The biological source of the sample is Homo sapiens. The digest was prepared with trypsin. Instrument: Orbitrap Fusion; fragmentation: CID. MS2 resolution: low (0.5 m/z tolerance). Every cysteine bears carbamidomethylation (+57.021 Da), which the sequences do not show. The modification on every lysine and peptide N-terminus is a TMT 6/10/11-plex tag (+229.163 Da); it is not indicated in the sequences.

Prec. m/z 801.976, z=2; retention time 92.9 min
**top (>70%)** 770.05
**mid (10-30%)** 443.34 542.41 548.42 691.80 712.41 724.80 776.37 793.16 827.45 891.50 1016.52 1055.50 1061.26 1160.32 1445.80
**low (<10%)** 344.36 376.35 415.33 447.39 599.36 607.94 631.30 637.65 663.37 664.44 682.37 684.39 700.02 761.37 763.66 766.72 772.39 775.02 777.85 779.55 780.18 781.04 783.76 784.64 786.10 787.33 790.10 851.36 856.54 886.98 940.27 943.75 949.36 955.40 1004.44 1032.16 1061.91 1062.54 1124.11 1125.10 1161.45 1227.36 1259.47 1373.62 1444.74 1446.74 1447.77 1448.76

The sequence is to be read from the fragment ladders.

With m/z 801.976 and charge 2+, the precursor has a neutral mass of 1601.937 Da.

The y series is read from the C-terminus and starts from water plus a proton (19.018):
y1 376.35: +357.33 = K(+229.16)
y2 447.39: +71.04 = A
y3 548.42: +101.03 = T
y4 663.37: +114.95 = D
y5 776.37: +113.00 = L/I
y6 891.50: +115.13 = D
y7 1004.44: +112.94 = L/I
Taking the last y ion from MH+ leaves 598.50 = a gap, left open

Starting from a proton (1.007), the b series reads from the N-terminus:
b1 344.36: +343.35 = N with the terminal +229.16
b2 443.34: +98.98 = V
b3 542.41: +99.07 = V
b4 599.36: +56.95 = G
b5 712.41: +113.05 = L/I
b6 827.45: +115.04 = D
b8 1055.50: +228.05 = a gap (could be D + L/I, or E + V, or M + P, or N + N, in either order)
MH+ less water exceeds the last b ion by 529.43, corresponding to a gap, left open

The matching sequence is NVVGIDLDTAK, which has a calculated mass of 1601.939 Da. Caveat: nothing in these steps tells L from I.

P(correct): 99%
Fragment matches: b1 (344.36); y1 (376.35); a2 (415.33); b2 (443.34); y2 (447.39); b3 (542.41); y3 (548.42); b4 (599.36); y4 (663.37); y4 13C (664.44); b5 (712.41); y5 (776.37); precursor-H2O^2 (793.16); b6 (827.45); y6 (891.50); y7 (1004.44); b8 (1055.50)